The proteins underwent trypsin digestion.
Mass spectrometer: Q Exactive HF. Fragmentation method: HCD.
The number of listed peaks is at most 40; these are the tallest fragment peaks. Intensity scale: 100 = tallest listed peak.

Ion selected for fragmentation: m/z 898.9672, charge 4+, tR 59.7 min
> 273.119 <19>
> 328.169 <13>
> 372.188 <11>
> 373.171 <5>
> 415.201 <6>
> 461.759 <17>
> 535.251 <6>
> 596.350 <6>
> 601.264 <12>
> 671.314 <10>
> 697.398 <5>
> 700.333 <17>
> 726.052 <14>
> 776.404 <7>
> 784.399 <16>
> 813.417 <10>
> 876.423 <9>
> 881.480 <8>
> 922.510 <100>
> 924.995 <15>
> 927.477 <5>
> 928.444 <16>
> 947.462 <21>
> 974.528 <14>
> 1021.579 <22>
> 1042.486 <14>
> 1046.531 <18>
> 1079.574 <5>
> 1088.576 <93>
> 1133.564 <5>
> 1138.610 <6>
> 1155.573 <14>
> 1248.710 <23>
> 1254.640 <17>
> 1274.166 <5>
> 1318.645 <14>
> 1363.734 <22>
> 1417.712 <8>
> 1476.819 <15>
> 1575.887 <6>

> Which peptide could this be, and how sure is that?
AVAADGWLYVSGQVPMVSGEVIDGGIVPQTHQAIK 99%

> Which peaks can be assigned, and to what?
  273.119 int(SGQ)
  328.169 int(VPM)
  372.188 int(VSGQ)
  373.171 int(VSGE)
  415.201 int(PMVS)
  461.759 y8²⁺
  596.350 y5
  601.264 int(PMVSGE)
  671.314 b7
  697.398 y6
  726.052 y21³⁺
  784.399 b8
  881.480 y17²⁺
  922.510 y8
  924.995 y18²⁺
  947.462 b9
  974.528 y19²⁺
  1021.579 y9
  1046.531 b10
  1079.574 y21-H2O²⁺
  1088.576 y21²⁺
  1133.564 b11
  1248.710 y12
  1274.166 y25²⁺
  1318.645 b13
  1363.734 y13
  1417.712 b14
  1476.819 y14
  1575.887 y15

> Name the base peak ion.
m/z 922.510 = y8; the last 8 residues (PQTHQAIK), charge 1+.

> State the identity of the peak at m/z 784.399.
The ion observed at m/z 784.399 is b8. It represents the first 8 residues (AVAADGWL), charge 1+.

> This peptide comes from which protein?
Endoribonuclease (H16_B1208, Q0K1X6), residues 24 to 58.

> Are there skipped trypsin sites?
Missed sites: 0.